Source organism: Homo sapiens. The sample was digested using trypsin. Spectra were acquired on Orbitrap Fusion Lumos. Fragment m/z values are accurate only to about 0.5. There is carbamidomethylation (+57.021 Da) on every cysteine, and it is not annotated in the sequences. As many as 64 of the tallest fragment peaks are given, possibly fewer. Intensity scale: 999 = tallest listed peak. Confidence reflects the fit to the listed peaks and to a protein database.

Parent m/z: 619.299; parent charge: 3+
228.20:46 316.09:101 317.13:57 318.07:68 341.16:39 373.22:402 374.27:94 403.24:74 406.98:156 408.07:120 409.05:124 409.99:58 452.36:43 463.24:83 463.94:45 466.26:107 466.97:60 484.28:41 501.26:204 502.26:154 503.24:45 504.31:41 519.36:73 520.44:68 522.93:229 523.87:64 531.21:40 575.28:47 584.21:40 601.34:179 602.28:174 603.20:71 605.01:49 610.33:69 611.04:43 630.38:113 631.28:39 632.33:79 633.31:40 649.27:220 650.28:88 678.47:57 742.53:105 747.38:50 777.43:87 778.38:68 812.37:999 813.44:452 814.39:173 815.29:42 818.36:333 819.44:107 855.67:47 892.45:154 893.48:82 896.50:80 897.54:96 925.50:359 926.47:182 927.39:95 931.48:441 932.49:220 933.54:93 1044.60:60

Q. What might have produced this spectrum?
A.
1) KM(ox)IDAGDALIYM(ox)EPEK (prob. 99%)

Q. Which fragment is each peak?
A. 373.22 = y3; 502.26 = y4; 649.27 = y5; 812.37 = y6; 406.98 = y6++; 925.50 = y7; 463.24 = y7++; 575.28 = b5; 747.38 = b7; 818.36 = b8; 931.48 = b9; 466.26 = b9++; 1044.60 = b10; 522.93 = b10++; 742.53 = b13++; 484.28 = y4-H2O; 503.24 = y4 isotope; 650.28 = y5 isotope; 813.44 = y6 isotope; 819.44 = b8 isotope; 926.47 = y7 isotope; 932.49 = b9 isotope

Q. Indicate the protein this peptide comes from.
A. Leucine--tRNA ligase, cytoplasmic (LARS1, Q9P2J5), residues 497 to 512.